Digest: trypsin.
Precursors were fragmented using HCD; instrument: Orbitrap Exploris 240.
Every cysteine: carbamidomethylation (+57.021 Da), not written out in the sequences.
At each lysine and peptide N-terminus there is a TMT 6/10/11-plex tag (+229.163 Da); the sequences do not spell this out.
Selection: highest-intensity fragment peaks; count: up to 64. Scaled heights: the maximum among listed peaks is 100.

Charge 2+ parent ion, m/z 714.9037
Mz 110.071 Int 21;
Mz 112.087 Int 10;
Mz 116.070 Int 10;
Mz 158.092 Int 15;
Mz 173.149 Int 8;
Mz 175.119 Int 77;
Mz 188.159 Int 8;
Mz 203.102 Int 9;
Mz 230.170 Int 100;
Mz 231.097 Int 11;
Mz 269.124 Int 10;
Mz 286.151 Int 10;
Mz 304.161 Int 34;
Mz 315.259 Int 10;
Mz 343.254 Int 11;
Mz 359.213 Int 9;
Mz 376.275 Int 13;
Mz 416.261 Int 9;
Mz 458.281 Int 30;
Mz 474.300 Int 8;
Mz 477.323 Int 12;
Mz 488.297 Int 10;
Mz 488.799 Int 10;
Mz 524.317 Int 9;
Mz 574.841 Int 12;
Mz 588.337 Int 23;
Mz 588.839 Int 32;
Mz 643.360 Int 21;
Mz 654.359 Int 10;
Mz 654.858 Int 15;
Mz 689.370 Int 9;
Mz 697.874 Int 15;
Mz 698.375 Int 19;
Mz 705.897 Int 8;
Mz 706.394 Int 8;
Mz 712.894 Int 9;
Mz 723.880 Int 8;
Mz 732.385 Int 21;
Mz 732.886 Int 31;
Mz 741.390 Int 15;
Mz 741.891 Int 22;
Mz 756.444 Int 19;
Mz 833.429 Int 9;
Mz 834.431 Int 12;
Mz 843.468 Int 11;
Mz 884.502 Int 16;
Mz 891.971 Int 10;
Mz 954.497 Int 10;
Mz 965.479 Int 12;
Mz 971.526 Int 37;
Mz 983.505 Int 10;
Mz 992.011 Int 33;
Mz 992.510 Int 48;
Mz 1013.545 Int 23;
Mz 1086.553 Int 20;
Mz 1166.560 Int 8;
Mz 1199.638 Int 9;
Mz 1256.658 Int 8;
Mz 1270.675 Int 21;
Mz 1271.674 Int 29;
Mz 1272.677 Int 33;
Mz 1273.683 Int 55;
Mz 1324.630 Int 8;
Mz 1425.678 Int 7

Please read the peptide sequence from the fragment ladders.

The precursor at m/z 714.9037, charge 2+, has a neutral mass of 1427.793 Da.

The y ions, taken from the C-terminus, build up from water plus a proton (19.018):
y1 175.119: +156.101 = R
y3 416.261: +241.142 = a gap (could be L/I + Q, in either order)
y ion 843.468: +427.207 = an open gap
y ion 971.526: +128.058 = Q
y ion 1086.553: +115.027 = D
Going from the last y ion to the whole peptide (MH+): 342.25 = L/I with the terminal +229.16

We read the b series from the N-terminus, starting from a proton (1.007):
b1 343.254: +342.247 = L/I with the terminal +229.16
b2 458.281: +115.027 = D
b4 643.360: +185.079 = a gap (could be A + N, or G + Q, in either order)
b5 756.444: +113.084 = L/I
b6 884.502: +128.058 = Q
b7 1013.545: +129.043 = E
Step from the final b ion to the whole peptide (MH+ - H2O): 397.24 = an open gap

Given the precursor mass, the b ion at 643.360 and the y ion at 843.468 break bonds that are 57.02 apart: G

Sequence with mass gaps: LDQGLQE[gap 241.142]R. Any L could be I.

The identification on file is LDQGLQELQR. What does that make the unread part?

The gap of 241.142 is LQ, calculated 241.143.
Whole peptide: calculated 1427.794 Da, measured 1427.793.

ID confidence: 99%
Fragment matches: {"112.09": "imm. R-NH3", "158.09": "y1-NH3", "175.12": "y1", "230.17": "cleaved tag", "286.15": "y2-NH3", "315.26": "a1", "343.25": "b1", "416.26": "y3", "458.28": "b2", "643.36": "b4", "705.90": "p-H2O++", "706.39": "p-NH3++", "756.44": "b5", "843.47": "y7", "884.50": "b6", "954.50": "y8-NH3", "971.53": "y8", "1013.55": "b7", "1086.55": "y9"}